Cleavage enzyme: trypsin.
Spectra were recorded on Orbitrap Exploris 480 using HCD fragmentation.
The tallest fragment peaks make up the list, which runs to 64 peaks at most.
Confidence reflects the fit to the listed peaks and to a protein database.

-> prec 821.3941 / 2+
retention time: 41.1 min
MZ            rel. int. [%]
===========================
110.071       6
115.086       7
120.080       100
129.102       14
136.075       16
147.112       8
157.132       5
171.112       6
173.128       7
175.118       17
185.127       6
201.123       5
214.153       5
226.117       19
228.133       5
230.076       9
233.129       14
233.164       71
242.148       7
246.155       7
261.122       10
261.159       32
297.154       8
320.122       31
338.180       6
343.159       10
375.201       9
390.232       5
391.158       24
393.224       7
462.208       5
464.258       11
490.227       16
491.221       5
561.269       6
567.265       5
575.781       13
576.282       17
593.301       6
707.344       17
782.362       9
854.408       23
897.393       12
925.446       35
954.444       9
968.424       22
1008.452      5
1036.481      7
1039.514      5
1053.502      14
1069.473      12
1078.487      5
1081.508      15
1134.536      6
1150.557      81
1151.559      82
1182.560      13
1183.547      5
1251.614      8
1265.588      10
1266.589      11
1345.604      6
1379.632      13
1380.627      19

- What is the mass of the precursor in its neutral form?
  Neutral mass = 2 × (m/z − 1.00728) = 1640.774 Da.

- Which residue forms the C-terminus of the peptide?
  Lysine, i.e. K.

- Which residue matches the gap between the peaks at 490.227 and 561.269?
  The observed gap, 71.042, agrees with the residue mass of alanine (A), 71.037.

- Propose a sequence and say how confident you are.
  1) DGFAVAIADYNDATAK (99%)

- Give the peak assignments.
  y1+ 147.11 | y4+ 390.23 | y7+ 782.36 | y8+ 897.39 | y9+ 968.42 | y10+ 1081.51 | y12+ 1251.61 | b3+ 320.12 | b4+ 391.16 | b5+ 490.23 | b6+ 561.27 | y1-H2O+ 129.10 | y2-NH3+ 201.12 | y11-H2O+ 1134.54 | int(AVA) 242.15 | int(GFAV) 375.20 | immonium F 120.08 | immonium Y 136.08

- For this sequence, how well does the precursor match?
  A theoretical m/z of 821.3914 puts the error at +3.3 ppm.